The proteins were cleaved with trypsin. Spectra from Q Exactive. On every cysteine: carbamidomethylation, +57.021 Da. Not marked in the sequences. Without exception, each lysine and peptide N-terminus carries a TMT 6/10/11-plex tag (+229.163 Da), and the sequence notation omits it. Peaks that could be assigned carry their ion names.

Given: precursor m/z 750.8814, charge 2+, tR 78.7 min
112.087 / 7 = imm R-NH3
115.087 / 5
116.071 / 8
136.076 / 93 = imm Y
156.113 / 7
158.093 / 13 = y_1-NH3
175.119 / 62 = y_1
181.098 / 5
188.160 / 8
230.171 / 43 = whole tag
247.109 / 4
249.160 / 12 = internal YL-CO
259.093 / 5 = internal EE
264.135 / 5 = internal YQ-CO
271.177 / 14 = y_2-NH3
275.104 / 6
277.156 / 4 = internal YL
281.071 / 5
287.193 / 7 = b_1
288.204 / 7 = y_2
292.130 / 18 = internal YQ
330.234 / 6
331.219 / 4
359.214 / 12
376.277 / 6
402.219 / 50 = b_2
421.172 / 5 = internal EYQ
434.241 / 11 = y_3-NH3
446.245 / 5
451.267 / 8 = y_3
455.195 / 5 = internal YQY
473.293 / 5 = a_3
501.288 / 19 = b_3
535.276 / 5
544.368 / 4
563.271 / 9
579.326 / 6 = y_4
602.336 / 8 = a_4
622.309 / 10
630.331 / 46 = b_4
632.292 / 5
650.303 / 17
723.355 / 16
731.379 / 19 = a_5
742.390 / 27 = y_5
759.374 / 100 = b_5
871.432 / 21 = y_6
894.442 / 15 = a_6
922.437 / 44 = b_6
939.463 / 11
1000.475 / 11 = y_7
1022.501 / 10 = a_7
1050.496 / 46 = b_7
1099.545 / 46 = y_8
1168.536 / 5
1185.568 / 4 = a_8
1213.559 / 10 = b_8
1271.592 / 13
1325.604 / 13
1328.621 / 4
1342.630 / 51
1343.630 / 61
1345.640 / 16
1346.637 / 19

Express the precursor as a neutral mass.
1499.748 Da, which is the difference m/z − 1.00728 multiplied by 2.

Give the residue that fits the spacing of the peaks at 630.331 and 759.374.
Taking the difference yields 129.043, in agreement with glutamate (E), residue mass 129.043.

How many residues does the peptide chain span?
10 amino acid residues.

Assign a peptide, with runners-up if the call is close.
GDVEEYQYLR (0.99)

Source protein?
Alpha,alpha-trehalose-phosphate synthase [UDP-forming] 56 kDa subunit (TPS1, Q00764), residues 332 to 341.

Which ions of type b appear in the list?
b1, b2, b3, b4, b5, b6, b7 and b8.